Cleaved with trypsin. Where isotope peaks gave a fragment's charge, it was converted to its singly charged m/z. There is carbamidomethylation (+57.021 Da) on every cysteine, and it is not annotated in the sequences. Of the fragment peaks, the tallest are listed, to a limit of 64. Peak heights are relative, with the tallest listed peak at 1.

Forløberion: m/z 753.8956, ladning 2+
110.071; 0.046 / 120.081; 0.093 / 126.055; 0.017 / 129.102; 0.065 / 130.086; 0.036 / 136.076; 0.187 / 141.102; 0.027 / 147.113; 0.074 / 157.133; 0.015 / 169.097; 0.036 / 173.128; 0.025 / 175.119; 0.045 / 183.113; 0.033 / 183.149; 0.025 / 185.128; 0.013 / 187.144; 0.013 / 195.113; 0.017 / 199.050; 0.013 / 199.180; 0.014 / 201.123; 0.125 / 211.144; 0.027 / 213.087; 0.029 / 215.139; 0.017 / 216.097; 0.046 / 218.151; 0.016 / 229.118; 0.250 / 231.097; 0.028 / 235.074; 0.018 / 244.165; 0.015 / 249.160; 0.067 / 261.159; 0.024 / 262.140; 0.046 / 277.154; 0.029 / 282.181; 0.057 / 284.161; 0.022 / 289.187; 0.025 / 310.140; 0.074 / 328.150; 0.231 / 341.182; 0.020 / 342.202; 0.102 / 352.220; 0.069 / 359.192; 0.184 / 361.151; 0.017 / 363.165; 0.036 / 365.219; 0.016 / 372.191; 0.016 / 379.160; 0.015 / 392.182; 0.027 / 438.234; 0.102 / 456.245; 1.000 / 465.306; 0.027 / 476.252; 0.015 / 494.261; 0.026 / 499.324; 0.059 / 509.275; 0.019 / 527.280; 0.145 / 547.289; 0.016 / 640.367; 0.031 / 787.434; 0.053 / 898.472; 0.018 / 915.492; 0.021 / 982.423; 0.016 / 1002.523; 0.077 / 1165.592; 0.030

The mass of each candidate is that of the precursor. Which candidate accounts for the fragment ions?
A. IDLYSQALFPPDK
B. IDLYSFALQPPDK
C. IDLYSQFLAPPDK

Best fit: C
The counts of b and y ions that match are 10 for A, 9 for B and 12 for C.

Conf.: confident, 99%
Assignments:
147.113 → y1
262.140 → y2
359.192 → y3
456.245 → y4
527.280 → y5
640.367 → y6
787.434 → y7
915.492 → y8
1002.523 → y9
1165.592 → y10
229.118 → b2
342.202 → b3
129.102 → y1-H2O
130.086 → y1-NH3
341.182 → y3-H2O
438.234 → y4-H2O
509.275 → y5-H2O
898.472 → y8-NH3
201.123 → a2
141.102 → internal AP-CO
157.133 → internal LA-CO
169.097 → internal AP
185.128 → internal LA
195.113 → internal PP
213.087 → internal PD
216.097 → internal SQ
249.160 → internal LY-CO
261.159 → internal FL
277.154 → internal LY
282.181 → internal LAP
310.140 → internal PPD
361.151 → internal YSQ-H2O
363.165 → internal SQF
379.160 → internal YSQ
392.182 → internal DLY
476.252 → internal SQFL
120.081 → imm(F)
136.076 → imm(Y)